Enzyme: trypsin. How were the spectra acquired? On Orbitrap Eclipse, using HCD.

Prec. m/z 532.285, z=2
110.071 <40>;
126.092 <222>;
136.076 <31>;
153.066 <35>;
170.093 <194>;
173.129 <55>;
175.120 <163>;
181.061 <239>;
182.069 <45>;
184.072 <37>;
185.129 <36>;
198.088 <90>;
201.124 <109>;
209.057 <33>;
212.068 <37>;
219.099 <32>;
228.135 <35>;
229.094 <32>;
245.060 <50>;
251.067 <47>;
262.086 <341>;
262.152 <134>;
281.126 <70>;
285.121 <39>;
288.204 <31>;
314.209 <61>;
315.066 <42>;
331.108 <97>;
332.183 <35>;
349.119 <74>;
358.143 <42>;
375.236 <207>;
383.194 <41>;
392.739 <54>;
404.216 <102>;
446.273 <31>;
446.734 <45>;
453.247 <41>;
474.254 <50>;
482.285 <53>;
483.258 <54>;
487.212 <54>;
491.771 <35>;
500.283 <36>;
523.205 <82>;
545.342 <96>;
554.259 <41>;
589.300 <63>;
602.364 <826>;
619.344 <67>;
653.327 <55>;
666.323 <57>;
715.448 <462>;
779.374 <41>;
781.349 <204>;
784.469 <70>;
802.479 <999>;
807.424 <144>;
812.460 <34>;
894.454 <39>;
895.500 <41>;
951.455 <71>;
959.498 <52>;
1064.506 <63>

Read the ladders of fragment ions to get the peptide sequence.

The precursor appears at m/z 532.285 with charge 2+; its neutral mass is 1062.555 Da.

y ions read from the C-terminal end; the starting point is water plus a proton (19.018):
y1 175.120: +156.102 = R
y2 262.152: +87.032 = S
y3 375.236: +113.084 = L/I
y? 545.342: +170.106 = a gap that may be A + V, or G + L/I (this step gives no order)
y? 602.364: +57.022 = G
y? 715.448: +113.084 = L/I
y? 802.479: +87.031 = S
The last y ion falls 261.08 short of MH+, which corresponds to a gap that may be C(+57.02) + T, or M(+15.99) + N (this step gives no order)

We read the b series from the N-terminus, starting from a proton (1.007):
b2 262.086: +261.079 = a gap that may be C(+57.02) + T, or M(+15.99) + N (this step gives no order)
b3 349.119: +87.033 = S

Sequence with mass gaps: (261.079 Da)SLG(170.106 Da)LSR. Mass does not tell L from I, so L stands for either.

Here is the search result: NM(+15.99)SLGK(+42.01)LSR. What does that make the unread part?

NM(+15.99) weighs 261.078, for the gap of 261.079.
K(+42.01) weighs 170.106, for the gap of 170.106.
The whole peptide comes to 1062.549 Da, against 1062.555 measured.

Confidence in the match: confident
Peak annotations: immonium K(ac)-NH3 at 126.092, SL-CO internal at 173.129, y1 at 175.120, b2-CH4SO at 198.088, SL internal at 201.124, GK(+42.01) internal at 228.135, b2-NH3 at 245.060, b2 at 262.086, y2 at 262.152, b3-CH4SO at 285.121, b3-H2O at 331.108, b3 at 349.119, y3 at 375.236, y7-H2O++ at 392.739, p-CH4SO++ at 500.283, y4 at 545.342, y5 at 602.364, y6 at 715.448, y7-H2O at 784.469, y7 at 802.479